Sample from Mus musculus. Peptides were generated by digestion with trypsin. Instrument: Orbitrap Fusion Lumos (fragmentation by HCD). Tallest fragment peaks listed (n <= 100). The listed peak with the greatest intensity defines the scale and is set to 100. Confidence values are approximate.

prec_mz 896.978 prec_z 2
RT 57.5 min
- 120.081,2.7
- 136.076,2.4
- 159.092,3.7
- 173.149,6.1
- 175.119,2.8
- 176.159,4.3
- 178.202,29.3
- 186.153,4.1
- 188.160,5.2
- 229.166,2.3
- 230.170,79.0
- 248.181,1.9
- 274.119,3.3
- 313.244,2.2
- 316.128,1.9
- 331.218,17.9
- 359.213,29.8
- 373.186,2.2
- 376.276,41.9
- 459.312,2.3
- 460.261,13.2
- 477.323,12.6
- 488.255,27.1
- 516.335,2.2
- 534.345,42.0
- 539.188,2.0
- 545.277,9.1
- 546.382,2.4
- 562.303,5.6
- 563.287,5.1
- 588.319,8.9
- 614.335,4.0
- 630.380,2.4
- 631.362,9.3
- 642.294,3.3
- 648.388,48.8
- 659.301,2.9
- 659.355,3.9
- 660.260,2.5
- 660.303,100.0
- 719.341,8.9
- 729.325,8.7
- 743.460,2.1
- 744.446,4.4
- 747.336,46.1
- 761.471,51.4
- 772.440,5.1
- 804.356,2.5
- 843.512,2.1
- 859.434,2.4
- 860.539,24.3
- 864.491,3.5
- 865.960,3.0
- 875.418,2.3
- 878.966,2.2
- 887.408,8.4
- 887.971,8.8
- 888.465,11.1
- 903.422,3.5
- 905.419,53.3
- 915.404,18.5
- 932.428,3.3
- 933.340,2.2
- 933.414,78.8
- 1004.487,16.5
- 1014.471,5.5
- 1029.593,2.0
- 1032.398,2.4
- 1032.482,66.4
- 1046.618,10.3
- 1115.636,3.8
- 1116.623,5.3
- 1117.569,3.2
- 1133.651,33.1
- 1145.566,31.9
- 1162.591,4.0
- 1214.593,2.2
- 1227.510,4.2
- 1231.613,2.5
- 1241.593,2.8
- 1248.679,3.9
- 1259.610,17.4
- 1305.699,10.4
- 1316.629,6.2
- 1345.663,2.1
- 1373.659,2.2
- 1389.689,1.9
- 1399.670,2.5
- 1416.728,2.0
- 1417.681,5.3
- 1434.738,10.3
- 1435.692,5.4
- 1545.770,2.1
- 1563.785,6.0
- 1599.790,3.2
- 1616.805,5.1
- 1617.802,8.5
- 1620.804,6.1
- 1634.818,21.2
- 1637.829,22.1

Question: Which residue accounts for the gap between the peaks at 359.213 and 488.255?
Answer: It works out to 129.042, which fits glutamate (E) (residue mass 129.043).

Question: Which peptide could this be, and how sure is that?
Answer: [TMT6plex]-EEGDSWVLNGTK[TMT6plex], 99%

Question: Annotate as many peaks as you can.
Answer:
376.276: y1 +K[TMT6plex]
477.323: y2 +T
534.345: y3 +G
648.388: y4 +N
761.471: y5 +L
860.539: y6 +V
1046.618: y7 +W
1133.651: y8 +S
1248.679: y9 +D
1305.699: y10 +G
1434.738: y11 +E
359.213: b1 +[TMT6plex]-E
488.255: b2 +E
545.277: b3 +G
660.303: b4 +D
747.336: b5 +S
933.414: b6 +W
1032.482: b7 +V
1145.566: b8 +L
1259.610: b9 +N
1316.629: b10 +G
1417.681: b11 +T
459.312: y2-H2O
516.335: y3-H2O
630.380: y4-H2O
631.362: y4-NH3
743.460: y5-H2O
744.446: y5-NH3
843.512: y6-NH3
1029.593: y7-NH3
1115.636: y8-H2O
1116.623: y8-NH3
1416.728: y11-H2O
642.294: b4-H2O
729.325: b5-H2O
915.404: b6-H2O
1014.471: b7-H2O
1241.593: b9-H2O
1399.670: b11-H2O
331.218: a1
460.261: a2
719.341: a5
905.419: a6
1004.487: a7
1117.569: a8
1231.613: a9
1389.689: a11
887.971: precursor-H2O++
888.465: precursor-NH3++
274.119: int. SW
373.186: int. SWV
159.092: imm. W
230.170: intact tag